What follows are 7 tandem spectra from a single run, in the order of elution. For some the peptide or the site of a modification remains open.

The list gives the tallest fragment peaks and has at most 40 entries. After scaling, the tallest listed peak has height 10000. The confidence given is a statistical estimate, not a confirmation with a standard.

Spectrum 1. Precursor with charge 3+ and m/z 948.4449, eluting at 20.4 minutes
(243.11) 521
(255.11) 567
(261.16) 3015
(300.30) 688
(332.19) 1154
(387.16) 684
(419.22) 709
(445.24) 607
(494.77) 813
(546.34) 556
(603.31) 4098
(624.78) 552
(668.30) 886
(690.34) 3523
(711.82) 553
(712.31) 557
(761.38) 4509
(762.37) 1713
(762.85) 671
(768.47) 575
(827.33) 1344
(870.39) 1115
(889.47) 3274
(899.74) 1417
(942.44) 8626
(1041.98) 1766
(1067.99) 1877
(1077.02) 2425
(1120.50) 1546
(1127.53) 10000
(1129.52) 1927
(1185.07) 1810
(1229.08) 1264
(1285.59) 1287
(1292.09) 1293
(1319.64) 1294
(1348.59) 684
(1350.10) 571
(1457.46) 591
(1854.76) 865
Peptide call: GSQNSSEHRPPASSTSEDVKASPSSANK via the M+1 peak, very strong
Molecular formula: C113H184N38O48 | Backbone bonds with an ion: 19 of 27 | Observed mass: 2842.313 Da (M+1 peak) | Stretches of unproven order: G1-Q3, S6-E7, R9-A12, S16-E17, P23-S24
Peaks accounted for:
(243.11) 521 "int QN"
(255.11) 567 "b3-H2O"
(261.16) 3015 "y2"
(300.30) 688 "none"
(332.19) 1154 "y3"
(387.16) 684 "b4"
(419.22) 709 "y4"
(445.24) 607 "y9^2"
(494.77) 813 "y10^2"
(546.34) 556 "none"
(603.31) 4098 "y6"
(624.78) 552 "b12^2"
(668.30) 886 "b13^2"
(690.34) 3523 "y7"
(711.82) 553 "b14^2"
(712.31) 557 "none"
(761.38) 4509 "y8"
(762.37) 1713 "none"
(762.85) 671 "none"
(768.47) 575 "none"
(827.33) 1344 "b8"
(870.39) 1115 "b17^2"
(889.47) 3274 "y9"
(899.74) 1417 "none"
(942.44) 8626 "p-NH3^3"
(1041.98) 1766 "none"
(1067.99) 1877 "b21-H2O^2"
(1077.02) 2425 "y21^2"
(1120.50) 1546 "b22^2"
(1127.53) 10000 "none"
(1129.52) 1927 "none"
(1185.07) 1810 "y23^2"
(1229.08) 1264 "none"
(1285.59) 1287 "y25^2"
(1292.09) 1293 "none"
(1319.64) 1294 "y13"
(1348.59) 684 "b27^2"
(1350.10) 571 "none"
(1457.46) 591 "none"
(1854.76) 865 "b18"

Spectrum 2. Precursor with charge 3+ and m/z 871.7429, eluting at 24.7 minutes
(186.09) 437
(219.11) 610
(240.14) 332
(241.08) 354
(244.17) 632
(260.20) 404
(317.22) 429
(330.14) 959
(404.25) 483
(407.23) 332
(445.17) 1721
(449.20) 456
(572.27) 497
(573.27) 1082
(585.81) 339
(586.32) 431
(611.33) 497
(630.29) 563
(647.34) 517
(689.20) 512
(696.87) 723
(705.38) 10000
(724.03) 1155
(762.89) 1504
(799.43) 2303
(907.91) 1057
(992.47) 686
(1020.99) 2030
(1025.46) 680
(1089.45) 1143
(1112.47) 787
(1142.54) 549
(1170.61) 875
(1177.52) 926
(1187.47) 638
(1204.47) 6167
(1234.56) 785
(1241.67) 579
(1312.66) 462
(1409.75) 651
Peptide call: unassigned
Observed mass: 2612.207 Da

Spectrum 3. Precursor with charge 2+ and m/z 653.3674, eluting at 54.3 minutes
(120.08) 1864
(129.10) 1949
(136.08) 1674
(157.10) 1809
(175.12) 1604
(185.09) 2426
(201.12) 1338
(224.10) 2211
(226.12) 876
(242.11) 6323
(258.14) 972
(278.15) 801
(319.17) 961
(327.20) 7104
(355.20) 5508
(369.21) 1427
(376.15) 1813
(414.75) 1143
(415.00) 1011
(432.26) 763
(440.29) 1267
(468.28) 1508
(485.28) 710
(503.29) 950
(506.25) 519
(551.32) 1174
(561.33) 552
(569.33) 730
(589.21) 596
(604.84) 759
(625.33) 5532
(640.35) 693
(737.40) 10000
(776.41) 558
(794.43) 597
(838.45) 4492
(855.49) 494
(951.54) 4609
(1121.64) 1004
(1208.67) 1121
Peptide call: PSGILTPHALGSR, very strong
Molecular formula: C57H96N18O17 | Backbone bonds with an ion: 11 of 12 | Organism: Mus musculus | Observed mass: 1304.720 Da | Stretches of unproven order: G11-S12
Peaks accounted for:
(120.08) 1864 "none"
(129.10) 1949 "none"
(136.08) 1674 "none"
(157.10) 1809 "a2"
(175.12) 1604 "y1"
(185.09) 2426 "b2"
(201.12) 1338 "none"
(224.10) 2211 "b3-H2O"
(226.12) 876 "none"
(242.11) 6323 "b3"
(258.14) 972 "int SGI"
(278.15) 801 "none"
(319.17) 961 "y3"
(327.20) 7104 "a4"
(355.20) 5508 "b4"
(369.21) 1427 "y7^2"
(376.15) 1813 "none"
(414.75) 1143 "none"
(415.00) 1011 "none"
(432.26) 763 "y4"
(440.29) 1267 "a5"
(468.28) 1508 "b5"
(485.28) 710 "y5-H2O"
(503.29) 950 "y5"
(506.25) 519 "none"
(551.32) 1174 "b6-H2O"
(561.33) 552 "y11^2"
(569.33) 730 "b6"
(589.21) 596 "none"
(604.84) 759 "y12^2"
(625.33) 5532 "none"
(640.35) 693 "y6"
(737.40) 10000 "y7"
(776.41) 558 "none"
(794.43) 597 "none"
(838.45) 4492 "y8"
(855.49) 494 "none"
(951.54) 4609 "y9"
(1121.64) 1004 "y11"
(1208.67) 1121 "y12"

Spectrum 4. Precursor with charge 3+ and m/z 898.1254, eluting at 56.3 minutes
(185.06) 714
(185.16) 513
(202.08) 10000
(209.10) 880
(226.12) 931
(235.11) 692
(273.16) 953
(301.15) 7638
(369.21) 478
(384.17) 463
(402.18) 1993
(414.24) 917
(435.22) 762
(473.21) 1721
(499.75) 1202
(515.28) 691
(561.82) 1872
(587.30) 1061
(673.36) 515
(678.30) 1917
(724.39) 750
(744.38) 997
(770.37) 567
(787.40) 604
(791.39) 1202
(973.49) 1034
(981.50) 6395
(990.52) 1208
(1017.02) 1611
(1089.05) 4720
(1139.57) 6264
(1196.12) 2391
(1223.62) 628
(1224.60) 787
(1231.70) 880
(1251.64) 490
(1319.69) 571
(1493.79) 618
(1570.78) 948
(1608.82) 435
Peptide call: SNVLTGSAPQQDFDKLKALGGENSSK via the M+1 peak, very strong
Molecular formula: C114H187N33O42 | Backbone bonds with an ion: 13 of 25 | Observed mass: 2691.354 Da (M+1 peak) | Stretches of unproven order: S1-N2, G6-S7, P9-Q11, F13-D14, K15-L16, K17-A18, G20-E22, N23-K26
Peaks accounted for:
(185.06) 714 "b2-NH3"
(185.16) 513 "none"
(202.08) 10000 "b2"
(209.10) 880 "none"
(226.12) 931 "int PQ"
(235.11) 692 "none"
(273.16) 953 "a3"
(301.15) 7638 "b3"
(369.21) 478 "none"
(384.17) 463 "none"
(402.18) 1993 "none"
(414.24) 917 "b4"
(435.22) 762 "y4"
(473.21) 1721 "none"
(499.75) 1202 "none"
(515.28) 691 "b5"
(561.82) 1872 "none"
(587.30) 1061 "none"
(673.36) 515 "none"
(678.30) 1917 "y7"
(724.39) 750 "none"
(744.38) 997 "none"
(770.37) 567 "none"
(787.40) 604 "none"
(791.39) 1202 "y8"
(973.49) 1034 "y10-NH3"
(981.50) 6395 "y18^2"
(990.52) 1208 "y10"
(1017.02) 1611 "y19^2"
(1089.05) 4720 "y21^2"
(1139.57) 6264 "y22^2"
(1196.12) 2391 "y23^2"
(1223.62) 628 "none"
(1224.60) 787 "none"
(1231.70) 880 "y12"
(1251.64) 490 "none"
(1319.69) 571 "none"
(1493.79) 618 "y14"
(1570.78) 948 "none"
(1608.82) 435 "y15"

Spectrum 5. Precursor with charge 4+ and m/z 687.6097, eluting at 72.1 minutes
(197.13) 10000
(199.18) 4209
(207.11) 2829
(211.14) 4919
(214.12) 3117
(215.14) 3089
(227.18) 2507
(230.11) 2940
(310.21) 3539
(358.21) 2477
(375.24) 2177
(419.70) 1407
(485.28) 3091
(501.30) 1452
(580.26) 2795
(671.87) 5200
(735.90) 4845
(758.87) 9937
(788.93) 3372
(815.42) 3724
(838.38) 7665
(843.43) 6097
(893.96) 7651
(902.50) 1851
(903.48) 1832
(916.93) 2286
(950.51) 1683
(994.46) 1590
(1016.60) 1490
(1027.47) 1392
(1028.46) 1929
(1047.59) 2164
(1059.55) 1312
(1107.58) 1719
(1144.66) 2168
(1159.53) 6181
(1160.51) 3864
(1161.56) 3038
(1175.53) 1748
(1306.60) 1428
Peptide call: QTILNDYITSQQMQVNLR[+14.0157]PDVTR, very weak; or QTILNDYITSQQMQVNLRPD[+14.0157]VTR, very weak
Observed mass: 2746.410 Da
Peaks accounted for for the leading candidate:
(197.13) 10000 "none"
(199.18) 4209 "none"
(207.11) 2829 "none"
(211.14) 4919 "none"
(214.12) 3117 "none"
(215.14) 3089 "none"
(227.18) 2507 "none"
(230.11) 2940 "b2"
(310.21) 3539 "none"
(358.21) 2477 "none"
(375.24) 2177 "y3"
(419.70) 1407 "none"
(485.28) 3091 "none"
(501.30) 1452 "none"
(580.26) 2795 "none"
(671.87) 5200 "y11^2"
(735.90) 4845 "y12^2"
(758.87) 9937 "none"
(788.93) 3372 "none"
(815.42) 3724 "none"
(838.38) 7665 "none"
(843.43) 6097 "y14^2"
(893.96) 7651 "y15^2"
(902.50) 1851 "none"
(903.48) 1832 "none"
(916.93) 2286 "none"
(950.51) 1683 "y16^2"
(994.46) 1590 "none"
(1016.60) 1490 "none"
(1027.47) 1392 "none"
(1028.46) 1929 "none"
(1047.59) 2164 "none"
(1059.55) 1312 "none"
(1107.58) 1719 "none"
(1144.66) 2168 "none"
(1159.53) 6181 "none"
(1160.51) 3864 "none"
(1161.56) 3038 "none"
(1175.53) 1748 "none"
(1306.60) 1428 "none"

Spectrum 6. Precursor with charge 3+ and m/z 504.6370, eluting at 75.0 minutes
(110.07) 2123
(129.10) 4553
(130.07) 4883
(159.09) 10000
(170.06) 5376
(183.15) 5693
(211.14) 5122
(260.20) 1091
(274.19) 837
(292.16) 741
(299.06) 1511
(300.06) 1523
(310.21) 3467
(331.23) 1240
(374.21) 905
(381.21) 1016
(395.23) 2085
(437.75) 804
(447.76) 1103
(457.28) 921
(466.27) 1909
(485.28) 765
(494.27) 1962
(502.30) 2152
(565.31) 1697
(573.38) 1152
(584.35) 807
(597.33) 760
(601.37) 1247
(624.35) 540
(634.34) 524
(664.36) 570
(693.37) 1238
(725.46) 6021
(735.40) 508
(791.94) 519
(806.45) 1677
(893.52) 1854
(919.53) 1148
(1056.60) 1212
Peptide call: KYPIVWQ[-17.0265]GLLALK, moderate
Observed mass: 1510.889 Da
Peaks accounted for:
(110.07) 2123 "none"
(129.10) 4553 "y1-H2O"
(130.07) 4883 "none"
(159.09) 10000 "imm(W)"
(170.06) 5376 "none"
(183.15) 5693 "none"
(211.14) 5122 "none"
(260.20) 1091 "y2"
(274.19) 837 "none"
(292.16) 741 "b2"
(299.06) 1511 "none"
(300.06) 1523 "none"
(310.21) 3467 "int PIV"
(331.23) 1240 "y3"
(374.21) 905 "int YPI"
(381.21) 1016 "none"
(395.23) 2085 "int Q[-17.0265]GLL"
(437.75) 804 "none"
(447.76) 1103 "y8-NH3^2"
(457.28) 921 "none"
(466.27) 1909 "none"
(485.28) 765 "b4-NH3"
(494.27) 1962 "none"
(502.30) 2152 "b4"
(565.31) 1697 "none"
(573.38) 1152 "a5"
(584.35) 807 "b5-NH3"
(597.33) 760 "none"
(601.37) 1247 "b5"
(624.35) 540 "none"
(634.34) 524 "none"
(664.36) 570 "none"
(693.37) 1238 "none"
(725.46) 6021 "y7"
(735.40) 508 "none"
(791.94) 519 "none"
(806.45) 1677 "none"
(893.52) 1854 "none"
(919.53) 1148 "none"
(1056.60) 1212 "none"

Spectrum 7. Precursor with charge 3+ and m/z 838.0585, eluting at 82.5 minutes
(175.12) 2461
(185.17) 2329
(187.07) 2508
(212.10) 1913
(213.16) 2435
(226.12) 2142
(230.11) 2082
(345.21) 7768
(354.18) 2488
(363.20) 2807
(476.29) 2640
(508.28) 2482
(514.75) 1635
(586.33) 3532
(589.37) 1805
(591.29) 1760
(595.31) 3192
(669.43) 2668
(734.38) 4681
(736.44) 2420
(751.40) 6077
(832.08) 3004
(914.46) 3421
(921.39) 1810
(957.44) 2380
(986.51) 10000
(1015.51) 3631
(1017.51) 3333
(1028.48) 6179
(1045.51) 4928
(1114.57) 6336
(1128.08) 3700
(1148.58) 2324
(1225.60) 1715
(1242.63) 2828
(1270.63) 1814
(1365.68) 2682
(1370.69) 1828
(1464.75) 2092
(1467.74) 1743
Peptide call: DASQFEKDFLDAETYGVSYPTK via the M+1 peak, strong
Molecular formula: C113H163N25O40 | Backbone bonds with an ion: 8 of 21 | Organism: Mus musculus | Observed mass: 2511.154 Da (M+1 peak) | Stretches of unproven order: D1-A2, S3-D8, F9-E13, G16-V17, P20-K22
Peaks accounted for:
(175.12) 2461 "none"
(185.17) 2329 "none"
(187.07) 2508 "b2"
(212.10) 1913 "none"
(213.16) 2435 "none"
(226.12) 2142 "none"
(230.11) 2082 "none"
(345.21) 7768 "y3"
(354.18) 2488 "none"
(363.20) 2807 "none"
(476.29) 2640 "none"
(508.28) 2482 "y4"
(514.75) 1635 "none"
(586.33) 3532 "none"
(589.37) 1805 "none"
(591.29) 1760 "none"
(595.31) 3192 "y5"
(669.43) 2668 "none"
(734.38) 4681 "y7-NH3"
(736.44) 2420 "none"
(751.40) 6077 "y7"
(832.08) 3004 "none"
(914.46) 3421 "y8"
(921.39) 1810 "b8"
(957.44) 2380 "none"
(986.51) 10000 "none"
(1015.51) 3631 "y9"
(1017.51) 3333 "none"
(1028.48) 6179 "none"
(1045.51) 4928 "none"
(1114.57) 6336 "none"
(1128.08) 3700 "none"
(1148.58) 2324 "none"
(1225.60) 1715 "none"
(1242.63) 2828 "none"
(1270.63) 1814 "none"
(1365.68) 2682 "none"
(1370.69) 1828 "none"
(1464.75) 2092 "none"
(1467.74) 1743 "none"

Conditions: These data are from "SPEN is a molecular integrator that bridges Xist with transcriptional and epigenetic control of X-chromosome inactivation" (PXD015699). Material from Mus musculus was analysed. Sample conditions: material: nuclear extract; extract: GFP-trap immunoprecipitate. Digestion was done with trypsin. Which instrument and fragmentation? Q Exactive HF-X and HCD.